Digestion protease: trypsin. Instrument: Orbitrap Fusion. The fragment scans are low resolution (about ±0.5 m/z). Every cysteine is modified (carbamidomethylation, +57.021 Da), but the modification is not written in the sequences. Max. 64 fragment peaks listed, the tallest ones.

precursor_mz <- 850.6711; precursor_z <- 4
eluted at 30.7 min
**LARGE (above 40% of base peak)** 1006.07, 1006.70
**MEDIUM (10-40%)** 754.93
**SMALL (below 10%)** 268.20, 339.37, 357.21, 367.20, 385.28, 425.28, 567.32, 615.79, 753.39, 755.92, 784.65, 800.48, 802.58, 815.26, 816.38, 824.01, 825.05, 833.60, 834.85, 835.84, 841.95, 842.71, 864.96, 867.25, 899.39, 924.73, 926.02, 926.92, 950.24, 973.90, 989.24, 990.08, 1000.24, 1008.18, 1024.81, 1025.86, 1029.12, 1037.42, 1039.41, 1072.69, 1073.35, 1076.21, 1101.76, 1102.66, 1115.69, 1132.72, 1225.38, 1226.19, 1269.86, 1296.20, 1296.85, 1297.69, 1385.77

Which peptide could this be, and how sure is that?
  PSTVPAAGKPGFELAEDEMEIGIGIHGEPGTHR, 99%

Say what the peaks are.
1006.07: y29+++, 385.28: b4, 367.20: b4-H2O, 1296.20: y24++, 989.24: y18++, 924.73: y17++, 567.32: y5, 802.58: y15++, 1101.76: y32+++, 357.21: a4, 268.20: b3-H2O

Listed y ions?
y5, y15, y17, y18, y24, y29 and y32.

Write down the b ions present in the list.
b4.